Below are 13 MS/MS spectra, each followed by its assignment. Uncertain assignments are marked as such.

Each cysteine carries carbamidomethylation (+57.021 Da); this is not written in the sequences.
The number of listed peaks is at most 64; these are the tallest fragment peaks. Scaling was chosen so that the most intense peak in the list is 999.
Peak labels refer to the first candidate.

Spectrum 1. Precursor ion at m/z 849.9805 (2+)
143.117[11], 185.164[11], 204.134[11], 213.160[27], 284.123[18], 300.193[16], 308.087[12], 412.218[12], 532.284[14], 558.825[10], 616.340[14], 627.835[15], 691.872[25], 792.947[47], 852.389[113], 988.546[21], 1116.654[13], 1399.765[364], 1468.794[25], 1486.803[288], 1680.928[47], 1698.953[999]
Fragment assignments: 204.134 y2, 532.284 y5, 988.546 y9, 1116.654 y10, 558.825 y10^2+, 616.340 y11^2+, 1399.765 y13, 1486.803 y14, 213.160 b2, 300.193 b3, 691.872 y13-NH3^2+, 1468.794 y14-H2O, 185.164 a2, 1698.953 parent, 284.123 internal-PAD, 412.218 internal-PADK
Rank 1: VLSPADKTNVK(me)AAWGK
Estimated probability: 0.35

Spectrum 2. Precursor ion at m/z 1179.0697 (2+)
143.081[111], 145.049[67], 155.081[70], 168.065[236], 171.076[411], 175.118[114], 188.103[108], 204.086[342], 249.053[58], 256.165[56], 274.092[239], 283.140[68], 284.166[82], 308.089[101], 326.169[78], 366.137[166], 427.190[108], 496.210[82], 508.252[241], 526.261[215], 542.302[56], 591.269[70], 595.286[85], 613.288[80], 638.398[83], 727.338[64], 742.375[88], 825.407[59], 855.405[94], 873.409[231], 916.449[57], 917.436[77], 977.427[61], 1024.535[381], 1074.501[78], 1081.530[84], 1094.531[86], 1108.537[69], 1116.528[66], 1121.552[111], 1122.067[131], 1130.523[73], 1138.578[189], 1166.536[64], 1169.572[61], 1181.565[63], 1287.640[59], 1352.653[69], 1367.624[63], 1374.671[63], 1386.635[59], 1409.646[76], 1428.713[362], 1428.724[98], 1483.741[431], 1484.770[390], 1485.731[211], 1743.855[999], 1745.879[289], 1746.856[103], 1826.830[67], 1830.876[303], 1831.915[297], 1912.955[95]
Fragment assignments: 284.166 y2, 638.398 y6, 1024.535 y10, 1138.578 y11, 1483.741 y14, 742.375 y14^2+, 1743.855 y16, 1830.876 y17, 1121.552 y22^2+, 427.190 b6, 526.261 b7, 613.288 b8, 873.409 b10, 508.252 b7-H2O, 1169.572 parent-H2O^2+, 256.165 internal-AAL
Rank 1: GGPGSAVSPYPTFNPSSDVAALHK as its M+1 isotope
Estimated probability: 0.85
Bonds covered: 9 of 23

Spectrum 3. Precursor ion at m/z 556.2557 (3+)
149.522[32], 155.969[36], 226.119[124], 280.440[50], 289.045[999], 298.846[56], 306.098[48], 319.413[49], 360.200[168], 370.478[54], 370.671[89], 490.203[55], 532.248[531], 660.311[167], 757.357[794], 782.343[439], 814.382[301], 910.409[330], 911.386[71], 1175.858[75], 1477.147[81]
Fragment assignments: 360.200 y3, 532.248 y5, 660.311 y6, 757.357 y7, 814.382 y8, 782.343 b8, 910.409 b10, 370.671 y7-NH3^2+, 226.119 internal-PQ
Rank 1: GPRGDP(ox)GEAGPQGDQGR
Estimated probability: 0.35

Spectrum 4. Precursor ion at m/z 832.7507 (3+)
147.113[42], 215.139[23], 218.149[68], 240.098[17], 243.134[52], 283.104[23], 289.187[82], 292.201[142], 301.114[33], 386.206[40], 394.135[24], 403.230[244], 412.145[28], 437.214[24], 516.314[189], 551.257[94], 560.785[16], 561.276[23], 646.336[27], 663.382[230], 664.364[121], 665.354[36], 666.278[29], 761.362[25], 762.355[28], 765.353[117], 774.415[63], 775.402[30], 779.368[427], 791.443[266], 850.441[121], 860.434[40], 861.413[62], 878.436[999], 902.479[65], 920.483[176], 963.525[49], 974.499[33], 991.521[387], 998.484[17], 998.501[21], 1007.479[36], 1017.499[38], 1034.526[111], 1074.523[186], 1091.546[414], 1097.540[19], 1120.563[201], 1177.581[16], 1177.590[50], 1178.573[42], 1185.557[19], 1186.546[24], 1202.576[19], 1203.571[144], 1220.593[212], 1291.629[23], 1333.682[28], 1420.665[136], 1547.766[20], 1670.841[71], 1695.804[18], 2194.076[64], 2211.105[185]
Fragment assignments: no ion series assigned
Rank 1: none found

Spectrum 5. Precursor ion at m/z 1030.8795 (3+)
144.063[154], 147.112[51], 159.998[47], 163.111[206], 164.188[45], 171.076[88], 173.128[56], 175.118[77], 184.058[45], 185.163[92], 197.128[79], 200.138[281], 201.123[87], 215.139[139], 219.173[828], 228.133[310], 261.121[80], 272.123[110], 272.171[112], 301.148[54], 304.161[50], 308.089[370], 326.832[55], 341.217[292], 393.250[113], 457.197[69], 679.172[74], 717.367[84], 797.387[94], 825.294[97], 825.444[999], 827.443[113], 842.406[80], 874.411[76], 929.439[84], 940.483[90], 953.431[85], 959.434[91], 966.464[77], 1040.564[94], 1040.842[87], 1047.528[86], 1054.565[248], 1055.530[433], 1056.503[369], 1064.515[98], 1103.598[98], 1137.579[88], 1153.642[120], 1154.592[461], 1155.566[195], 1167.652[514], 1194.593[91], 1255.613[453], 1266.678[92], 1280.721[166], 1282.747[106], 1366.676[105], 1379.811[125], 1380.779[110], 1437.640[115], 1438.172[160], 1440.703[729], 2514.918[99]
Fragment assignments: 147.112 y1, 393.250 y3, 197.128 y3^2+, 825.444 y7, 940.483 y8, 1154.592 y10, 1255.613 y11, 1440.703 y13, 228.133 b2, 341.217 b3, 1054.565 b9, 1167.652 b10, 1280.721 b11, 1379.811 b12, 1366.676 y12-NH3, 200.138 a2, 173.128 internal-TV-CO, 201.123 internal-TV, 261.121 internal-PY, 272.123 internal-VGD
Rank 1: NIILE(me)EGK(me)EILVGDVGQTVDDPYATFVK
Estimated probability: 0.10
Not ruled out: NIILEE(me)GK(me)EILVGDVGQTVDDPYATFVK, 0.10; NIILEEGK(me)E(me)ILVGDVGQTVDDPYATFVK, 0.05
The peaks do not settle the modification site.

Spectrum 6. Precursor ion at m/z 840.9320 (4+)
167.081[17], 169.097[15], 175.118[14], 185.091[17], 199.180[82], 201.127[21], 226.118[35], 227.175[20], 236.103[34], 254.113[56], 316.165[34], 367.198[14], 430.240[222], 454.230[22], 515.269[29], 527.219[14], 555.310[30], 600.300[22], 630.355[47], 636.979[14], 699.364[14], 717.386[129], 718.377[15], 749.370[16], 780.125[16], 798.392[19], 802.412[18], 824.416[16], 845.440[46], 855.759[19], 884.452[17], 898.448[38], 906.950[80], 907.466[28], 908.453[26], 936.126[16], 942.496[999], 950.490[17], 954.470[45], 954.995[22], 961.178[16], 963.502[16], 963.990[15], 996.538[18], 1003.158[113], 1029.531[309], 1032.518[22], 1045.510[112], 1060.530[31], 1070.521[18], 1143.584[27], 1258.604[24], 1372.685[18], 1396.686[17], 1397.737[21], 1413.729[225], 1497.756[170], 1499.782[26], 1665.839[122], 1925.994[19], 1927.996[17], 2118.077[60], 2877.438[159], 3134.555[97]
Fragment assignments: no ion series assigned
Rank 1: none found

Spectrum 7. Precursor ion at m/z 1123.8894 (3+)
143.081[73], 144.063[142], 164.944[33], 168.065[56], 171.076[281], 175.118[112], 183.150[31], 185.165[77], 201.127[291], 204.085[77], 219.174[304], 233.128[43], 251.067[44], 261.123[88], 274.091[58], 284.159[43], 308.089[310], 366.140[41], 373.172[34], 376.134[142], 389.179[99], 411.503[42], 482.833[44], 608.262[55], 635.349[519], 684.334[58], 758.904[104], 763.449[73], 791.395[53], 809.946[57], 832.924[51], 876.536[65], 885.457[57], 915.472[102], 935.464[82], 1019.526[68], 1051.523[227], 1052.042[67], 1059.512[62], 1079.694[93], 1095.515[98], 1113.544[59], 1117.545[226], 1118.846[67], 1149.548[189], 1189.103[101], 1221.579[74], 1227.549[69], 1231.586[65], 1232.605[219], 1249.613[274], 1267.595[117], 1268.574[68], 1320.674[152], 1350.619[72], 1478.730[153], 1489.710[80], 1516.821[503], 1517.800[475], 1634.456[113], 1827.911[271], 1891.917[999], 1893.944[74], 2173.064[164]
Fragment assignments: 175.118 y1, 635.349 y5, 763.449 y6, 876.536 y7, 1320.674 y11, 1516.821 y13, 758.904 y13^2+, 1891.917 y16, 1051.523 y18^2+, 2173.064 y19, 608.262 b5, 1095.515 b9, 1267.595 b11, 1232.605 y10-NH3, 171.076 b3-NH3^2+, 1117.545 parent-H2O^3+, 233.128 internal-PY-CO, 261.123 internal-PY, 376.134 internal-PMM(ox)
Rank 1: NDKSYWLSTTAPLPMM(ox)PVAEDEIKPYISR as its M+1 isotope
Estimated probability: 0.45
Not ruled out: NDKSYWLSTTAPLP(ox)MMPVAEDEIKPYISR as its M+1 isotope, 0.25; NDKSYWLSTTAPLPM(ox)MPVAEDEIKPYISR as its M+1 isotope, 0.20
The peaks do not settle the modification site.

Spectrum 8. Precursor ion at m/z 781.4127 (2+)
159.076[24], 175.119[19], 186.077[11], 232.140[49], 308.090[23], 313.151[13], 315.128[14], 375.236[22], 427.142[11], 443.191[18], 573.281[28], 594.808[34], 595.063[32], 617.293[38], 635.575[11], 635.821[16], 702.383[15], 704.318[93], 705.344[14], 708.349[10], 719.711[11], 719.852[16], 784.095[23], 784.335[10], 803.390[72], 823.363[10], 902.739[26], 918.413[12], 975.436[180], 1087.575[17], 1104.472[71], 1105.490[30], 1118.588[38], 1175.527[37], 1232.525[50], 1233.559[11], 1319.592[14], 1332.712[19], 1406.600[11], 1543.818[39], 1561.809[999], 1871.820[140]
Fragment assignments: 175.119 y1, 375.236 y3, 1118.588 y9, 1332.712 y11, 702.383 y12^2+, 159.076 b2, 313.151 b4-H2O, 635.821 b12-H2O^2+
Rank 1: SAATLQQEK(me)TDTVR
Estimated probability: 0.25
Not ruled out: SAATLQQE(me)KTDTVR, 0.10; SAATLQQEKTD(me)TVR, 0.05
The peaks do not settle the modification site.

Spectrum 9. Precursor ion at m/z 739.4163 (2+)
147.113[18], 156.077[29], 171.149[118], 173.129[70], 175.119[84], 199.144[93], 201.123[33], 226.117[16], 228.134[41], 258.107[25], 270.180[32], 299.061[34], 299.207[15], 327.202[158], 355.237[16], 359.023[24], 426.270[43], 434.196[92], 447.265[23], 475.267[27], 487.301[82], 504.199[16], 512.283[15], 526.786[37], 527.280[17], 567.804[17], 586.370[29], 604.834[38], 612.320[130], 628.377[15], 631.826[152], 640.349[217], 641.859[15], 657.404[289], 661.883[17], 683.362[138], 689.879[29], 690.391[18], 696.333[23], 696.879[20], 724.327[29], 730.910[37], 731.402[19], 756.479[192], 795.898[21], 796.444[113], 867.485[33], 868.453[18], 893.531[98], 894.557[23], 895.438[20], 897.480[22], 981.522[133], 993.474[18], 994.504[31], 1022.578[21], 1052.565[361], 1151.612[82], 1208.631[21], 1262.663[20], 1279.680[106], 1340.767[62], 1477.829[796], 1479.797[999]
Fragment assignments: 156.077 y1, 475.267 y3, 612.320 y4, 683.362 y5, 796.444 y6, 867.485 y7, 981.522 y8, 1052.565 y9, 526.786 y9^2+, 604.834 y11^2+, 1279.680 y12, 640.349 y12^2+, 689.879 y13^2+, 199.144 b2, 270.180 b3, 327.202 b4, 426.270 b5, 661.883 b13^2+, 567.804 y10-NH3^2+, 1262.663 y12-NH3, 631.826 y12-NH3^2+, 171.149 a2, 299.207 a4, 730.910 parent-NH3^2+, 1477.829 parent, 228.134 internal-VAG
Rank 1: VVAGVANALAHK(me2)YH
Estimated probability: 0.90
Bonds covered: 12 of 13 | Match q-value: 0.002

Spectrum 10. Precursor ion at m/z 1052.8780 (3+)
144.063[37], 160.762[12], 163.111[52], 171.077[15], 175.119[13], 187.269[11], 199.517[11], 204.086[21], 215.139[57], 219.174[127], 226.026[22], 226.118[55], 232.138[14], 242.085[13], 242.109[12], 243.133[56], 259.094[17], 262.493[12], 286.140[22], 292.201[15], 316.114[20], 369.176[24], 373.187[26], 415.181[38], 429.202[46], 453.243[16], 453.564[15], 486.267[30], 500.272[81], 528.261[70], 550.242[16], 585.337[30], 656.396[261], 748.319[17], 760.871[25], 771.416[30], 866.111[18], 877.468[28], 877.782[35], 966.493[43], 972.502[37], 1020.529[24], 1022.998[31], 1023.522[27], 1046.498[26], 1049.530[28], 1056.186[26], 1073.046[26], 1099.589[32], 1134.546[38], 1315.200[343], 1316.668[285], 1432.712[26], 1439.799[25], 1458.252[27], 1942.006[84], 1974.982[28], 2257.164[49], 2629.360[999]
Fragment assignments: no ion series assigned
Rank 1: none found

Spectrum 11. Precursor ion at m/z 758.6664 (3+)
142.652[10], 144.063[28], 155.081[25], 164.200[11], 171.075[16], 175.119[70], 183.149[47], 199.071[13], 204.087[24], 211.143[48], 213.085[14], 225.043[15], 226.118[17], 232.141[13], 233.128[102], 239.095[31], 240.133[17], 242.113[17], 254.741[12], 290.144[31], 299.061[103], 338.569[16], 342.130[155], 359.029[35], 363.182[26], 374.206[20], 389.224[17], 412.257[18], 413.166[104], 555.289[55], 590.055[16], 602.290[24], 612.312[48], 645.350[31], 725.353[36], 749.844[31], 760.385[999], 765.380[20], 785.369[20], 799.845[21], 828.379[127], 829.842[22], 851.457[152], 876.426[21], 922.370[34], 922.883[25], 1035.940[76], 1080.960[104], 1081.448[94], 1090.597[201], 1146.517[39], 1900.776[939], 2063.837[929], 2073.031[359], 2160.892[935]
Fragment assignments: 175.119 y1, 602.290 y6, 828.379 y8, 829.842 y14^2+, 922.370 y16^2+, 1900.776 y17, 2063.837 y18, 2160.892 y19, 1080.960 y19^2+, 211.143 b2, 374.206 b3, 183.149 a2, 155.081 internal-GP, 242.113 internal-PGS
Rank 1: LPYGGQCRPCPCPEGPGSQ(deam)R
Estimated probability: 0.85
Bonds covered: 8 of 19 | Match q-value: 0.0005

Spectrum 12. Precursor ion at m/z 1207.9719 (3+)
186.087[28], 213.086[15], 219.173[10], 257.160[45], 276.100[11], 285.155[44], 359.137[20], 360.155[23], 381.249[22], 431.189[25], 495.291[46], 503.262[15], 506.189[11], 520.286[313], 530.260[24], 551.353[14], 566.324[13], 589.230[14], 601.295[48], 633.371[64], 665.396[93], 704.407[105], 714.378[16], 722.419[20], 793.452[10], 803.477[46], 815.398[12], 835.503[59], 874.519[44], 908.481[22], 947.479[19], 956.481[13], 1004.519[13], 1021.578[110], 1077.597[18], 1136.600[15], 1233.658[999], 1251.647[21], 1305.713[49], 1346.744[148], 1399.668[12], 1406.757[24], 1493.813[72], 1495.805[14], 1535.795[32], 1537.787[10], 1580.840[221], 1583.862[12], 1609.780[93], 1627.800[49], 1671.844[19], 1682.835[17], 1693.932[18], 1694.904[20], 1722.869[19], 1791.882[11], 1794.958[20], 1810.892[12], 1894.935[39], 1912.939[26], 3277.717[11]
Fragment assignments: 1233.658 y11, 1346.744 y12, 1493.813 y13, 1580.840 y14
Rank 1: KTATALLESPLSATVEDALQSFLKAEELQPGFSK as its M+2 isotope
Estimated probability: 0.40
Not ruled out: KTATALLESPLSATVEDALQ(deam)SFLKAEELQPGFSK as its M+1 isotope, 0.20
The 1 Da shift has two readings: isotope or deamidation.

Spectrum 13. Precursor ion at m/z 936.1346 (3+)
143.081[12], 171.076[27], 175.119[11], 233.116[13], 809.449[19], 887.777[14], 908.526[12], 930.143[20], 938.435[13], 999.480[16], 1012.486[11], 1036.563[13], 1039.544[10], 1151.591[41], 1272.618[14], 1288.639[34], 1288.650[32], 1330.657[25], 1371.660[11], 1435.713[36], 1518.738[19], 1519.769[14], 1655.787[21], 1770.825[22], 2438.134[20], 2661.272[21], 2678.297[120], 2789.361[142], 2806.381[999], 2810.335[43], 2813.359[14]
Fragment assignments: 1036.563 y8, 1151.591 y9, 1288.650 y10, 1435.713 y11, 999.480 y16^2+, 2438.134 y20, 809.449 b7, 908.526 b8, 1039.544 b9, 1371.660 b12, 1518.738 b13, 1655.787 b14, 1770.825 b15, 1330.657 b22^2+, 930.143 parent-H2O^3+, 2806.381 parent
Rank 1: LVRPEVDVMCTAFHDNEETFLK(me2)K
Estimated probability: 0.35

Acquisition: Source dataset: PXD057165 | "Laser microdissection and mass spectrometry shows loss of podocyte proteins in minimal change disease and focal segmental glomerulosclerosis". Source species: Homo sapiens. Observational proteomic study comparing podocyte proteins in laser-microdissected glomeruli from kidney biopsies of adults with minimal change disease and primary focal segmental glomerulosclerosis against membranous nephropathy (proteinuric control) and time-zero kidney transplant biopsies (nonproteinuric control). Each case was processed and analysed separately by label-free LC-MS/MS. Protease for the digest: trypsin. The peptides were measured on Q Exactive.